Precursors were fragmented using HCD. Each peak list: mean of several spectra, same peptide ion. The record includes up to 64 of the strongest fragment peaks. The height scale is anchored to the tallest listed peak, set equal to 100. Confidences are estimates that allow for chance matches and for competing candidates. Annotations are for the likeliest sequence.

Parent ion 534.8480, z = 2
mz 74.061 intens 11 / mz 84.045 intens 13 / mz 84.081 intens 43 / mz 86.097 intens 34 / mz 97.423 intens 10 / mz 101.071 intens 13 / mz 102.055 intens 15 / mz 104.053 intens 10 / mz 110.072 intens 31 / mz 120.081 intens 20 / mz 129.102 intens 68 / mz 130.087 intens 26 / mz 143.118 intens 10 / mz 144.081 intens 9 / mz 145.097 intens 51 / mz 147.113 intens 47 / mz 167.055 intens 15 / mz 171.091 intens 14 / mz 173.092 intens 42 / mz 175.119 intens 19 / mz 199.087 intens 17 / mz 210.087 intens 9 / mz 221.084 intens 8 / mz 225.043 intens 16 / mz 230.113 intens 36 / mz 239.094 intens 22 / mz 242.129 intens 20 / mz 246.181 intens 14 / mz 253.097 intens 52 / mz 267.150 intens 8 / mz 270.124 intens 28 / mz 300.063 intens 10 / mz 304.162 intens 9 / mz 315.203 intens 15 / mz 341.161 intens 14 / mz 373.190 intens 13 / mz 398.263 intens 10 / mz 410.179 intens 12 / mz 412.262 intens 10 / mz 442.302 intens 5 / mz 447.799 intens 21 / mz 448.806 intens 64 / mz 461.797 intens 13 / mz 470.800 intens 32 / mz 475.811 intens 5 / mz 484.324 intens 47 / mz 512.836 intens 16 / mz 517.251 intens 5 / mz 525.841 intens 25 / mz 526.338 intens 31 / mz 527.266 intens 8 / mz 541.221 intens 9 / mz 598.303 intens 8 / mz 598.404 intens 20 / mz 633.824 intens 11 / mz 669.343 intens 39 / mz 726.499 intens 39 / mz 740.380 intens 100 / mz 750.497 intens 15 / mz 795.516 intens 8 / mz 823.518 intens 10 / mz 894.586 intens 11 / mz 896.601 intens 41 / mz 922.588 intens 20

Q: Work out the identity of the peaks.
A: 147.113: y1 +K, 246.181: y2 +V, 442.302: y4 +PV, 598.404: y5 +R, 726.499: y6 +K, 896.601: y8 +GI, 448.806: y8++, 484.324: y9++ +A, 173.092: b2 +TA, 230.113: b3 +G, 823.518: b8, 412.262: b8++, 922.588: b9 +V, 461.797: b9++, 129.102: y1-H2O, 130.087: y1-NH3, 475.811: y9-NH3++, 74.061: a1, 145.097: a2, 795.516: a8, 894.586: a9, 525.841: precursor-H2O++, 526.338: precursor-NH3++, 84.081: Imm-K-NH3, 86.097: Imm-L/I

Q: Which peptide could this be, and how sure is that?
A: TAGIKRPVVK, probability 99%

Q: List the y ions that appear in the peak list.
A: y1, y2, y4, y5, y6, y8 and y9.